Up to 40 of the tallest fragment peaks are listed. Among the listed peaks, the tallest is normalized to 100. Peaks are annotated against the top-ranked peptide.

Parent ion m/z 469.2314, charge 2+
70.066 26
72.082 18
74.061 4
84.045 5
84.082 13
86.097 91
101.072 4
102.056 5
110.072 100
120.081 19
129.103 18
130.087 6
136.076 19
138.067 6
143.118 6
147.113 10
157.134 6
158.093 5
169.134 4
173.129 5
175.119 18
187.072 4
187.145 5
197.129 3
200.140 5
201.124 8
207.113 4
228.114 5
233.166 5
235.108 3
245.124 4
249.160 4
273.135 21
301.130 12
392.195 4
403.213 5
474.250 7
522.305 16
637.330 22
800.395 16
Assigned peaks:
ion	m/z
imm(L/I)	86.097
imm(H)	110.072
imm(F)	120.081
imm(Y)	136.076
y1-NH3	158.093
y1	175.119
internal FS-CO	207.113
internal FS	235.108
y2-NH3	245.124
a2	273.135
b2	301.130
y3-NH3	392.195
y4	522.305
y5	637.330
y6	800.395
Best hit: HYDIFSR
Match confidence: 98%
Next best: -
Molecular formula: C43H60N12O12
Calculated mass: 936.4454 Da
Explained intensity: 65%
Stretches of unproven order: I4-S6

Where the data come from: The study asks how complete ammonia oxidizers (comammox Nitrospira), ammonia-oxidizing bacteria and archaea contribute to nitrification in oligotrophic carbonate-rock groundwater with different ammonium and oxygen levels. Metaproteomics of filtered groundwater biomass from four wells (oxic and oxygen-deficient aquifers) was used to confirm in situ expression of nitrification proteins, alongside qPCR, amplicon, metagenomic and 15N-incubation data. Experimental condition: material: groundwater filter biomass (0.2 µm); setting: karstic carbonate rock aquifer groundwater; extract: phenol-chloroform protein extract, in-gel tryptic digest. Proteolytic enzyme: trypsin. Instrument: Q Exactive HF, HCD.